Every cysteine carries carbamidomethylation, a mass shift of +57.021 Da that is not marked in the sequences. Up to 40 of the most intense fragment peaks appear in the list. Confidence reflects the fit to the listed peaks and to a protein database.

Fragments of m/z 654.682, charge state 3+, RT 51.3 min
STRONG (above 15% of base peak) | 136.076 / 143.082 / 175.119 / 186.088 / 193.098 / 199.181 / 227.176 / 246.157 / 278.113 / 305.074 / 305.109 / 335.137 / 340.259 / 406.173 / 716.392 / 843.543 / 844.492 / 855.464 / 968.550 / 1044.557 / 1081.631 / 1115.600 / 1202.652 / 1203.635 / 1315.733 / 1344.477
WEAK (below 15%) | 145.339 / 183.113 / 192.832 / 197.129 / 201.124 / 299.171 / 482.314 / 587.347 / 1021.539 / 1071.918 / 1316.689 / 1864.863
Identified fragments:
y1 +R: 175.119
y2 +A: 246.157
y5 +VLE: 587.347
y6 +E: 716.392
y7 +K: 844.492
y9 +AE: 1044.557
y10 +A: 1115.600
y11 +S: 1202.652
y12 +L: 1315.733
b2 +AA: 143.082
b4 +VG: 299.171
LS-H2O internal: 183.113
NA internal: 186.088
LS internal: 201.124
YN internal: 278.113
GYN internal: 335.137
GYNA internal: 406.173
Imm-Y: 136.076
Proposed peptides:
- AAVGYNALSAAEKEVLEAR [0.99]
Mods: none; Calculated mass: 1961.0218 Da; Intensity explained: 53%; Bonds covered: 11 of 18; Protein match: HMG box domain-containing protein (SMACR_04352, A0A8S9A3V6)

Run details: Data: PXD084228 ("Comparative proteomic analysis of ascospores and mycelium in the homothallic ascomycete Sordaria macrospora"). Species sampled: Sordaria macrospora. Digested with trypsin. Peptides were fragmented with HCD and the spectra were recorded on Q Exactive HF.